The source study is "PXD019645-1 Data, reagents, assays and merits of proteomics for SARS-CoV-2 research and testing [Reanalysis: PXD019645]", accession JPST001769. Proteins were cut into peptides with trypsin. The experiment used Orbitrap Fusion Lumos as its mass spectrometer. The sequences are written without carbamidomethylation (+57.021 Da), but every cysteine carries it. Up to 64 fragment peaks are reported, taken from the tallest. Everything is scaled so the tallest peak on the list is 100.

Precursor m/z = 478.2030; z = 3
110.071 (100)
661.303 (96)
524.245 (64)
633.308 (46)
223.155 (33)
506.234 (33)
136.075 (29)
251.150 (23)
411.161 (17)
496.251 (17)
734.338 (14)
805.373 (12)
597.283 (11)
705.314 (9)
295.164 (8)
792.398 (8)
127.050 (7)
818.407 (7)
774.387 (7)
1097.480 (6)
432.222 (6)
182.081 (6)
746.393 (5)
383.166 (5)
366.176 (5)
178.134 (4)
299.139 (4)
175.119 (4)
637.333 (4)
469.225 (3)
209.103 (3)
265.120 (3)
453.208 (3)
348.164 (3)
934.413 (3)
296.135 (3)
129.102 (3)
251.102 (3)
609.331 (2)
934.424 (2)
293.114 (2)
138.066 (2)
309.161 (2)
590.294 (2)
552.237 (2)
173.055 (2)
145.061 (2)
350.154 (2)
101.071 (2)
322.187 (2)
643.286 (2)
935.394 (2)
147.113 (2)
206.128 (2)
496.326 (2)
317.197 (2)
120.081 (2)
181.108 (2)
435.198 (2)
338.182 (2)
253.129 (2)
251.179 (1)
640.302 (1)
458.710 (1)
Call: GDYYEAHQMYR, 99%
Modifications: none; Share of listed intensity explained: 29%; Cleavages seen: 9 of 10; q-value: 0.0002; Order taken from the database: G1-D2
Peaks accounted for: 101.07 = imm. Q | 110.07 = imm. H | 136.08 = imm. Y | 145.06 = a2 | 173.06 = b2 | 175.12 = y1 | 299.14 = y4^2 | 338.18 = y2 | 458.71 = y7-H2O^2 | 469.23 = y3 | 597.28 = y4 | 734.34 = y5 | 805.37 = y6 | 934.42 = y7 | 1097.48 = y8